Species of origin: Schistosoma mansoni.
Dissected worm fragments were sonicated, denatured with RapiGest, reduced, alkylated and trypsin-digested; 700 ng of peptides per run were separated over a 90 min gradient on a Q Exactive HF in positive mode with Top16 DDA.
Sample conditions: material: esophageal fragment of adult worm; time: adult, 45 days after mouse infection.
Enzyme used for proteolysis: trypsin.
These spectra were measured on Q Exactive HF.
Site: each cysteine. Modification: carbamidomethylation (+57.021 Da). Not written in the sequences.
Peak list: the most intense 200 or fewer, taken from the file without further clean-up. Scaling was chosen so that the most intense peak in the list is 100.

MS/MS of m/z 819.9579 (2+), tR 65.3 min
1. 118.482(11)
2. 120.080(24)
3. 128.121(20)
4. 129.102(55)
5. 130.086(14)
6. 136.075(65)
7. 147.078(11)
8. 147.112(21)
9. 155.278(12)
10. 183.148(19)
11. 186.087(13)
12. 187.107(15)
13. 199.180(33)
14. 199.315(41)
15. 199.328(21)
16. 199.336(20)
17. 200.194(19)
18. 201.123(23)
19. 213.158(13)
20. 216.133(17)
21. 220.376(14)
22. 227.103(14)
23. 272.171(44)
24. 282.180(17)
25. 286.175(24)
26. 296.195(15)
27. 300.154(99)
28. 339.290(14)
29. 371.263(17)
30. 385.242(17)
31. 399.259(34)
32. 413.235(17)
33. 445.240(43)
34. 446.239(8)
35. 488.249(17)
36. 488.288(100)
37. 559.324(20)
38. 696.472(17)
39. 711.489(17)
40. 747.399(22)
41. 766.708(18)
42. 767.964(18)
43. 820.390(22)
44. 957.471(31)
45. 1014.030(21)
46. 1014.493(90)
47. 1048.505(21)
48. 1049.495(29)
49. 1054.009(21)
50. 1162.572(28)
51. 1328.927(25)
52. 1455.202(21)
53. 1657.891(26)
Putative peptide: ISVVILGPGDEAPIMK
Probability: 90%
Formula: C74H127N17O22S; Calculated mass: 1637.9062 Da; Mass error: -3.0 ppm; Share of listed intensity explained: 32%; Residues whose order the peaks leave open: I1-S2, P8-E11, P13-M15
Assignments:
129.102: y1-H2O
130.086: y1-NH3
147.112: y1
201.123: b2
282.180: b3-H2O
286.175: internal SVV
371.263: a4
399.259: b4
488.288: y4
559.324: y5
957.471: y9
1014.493: y10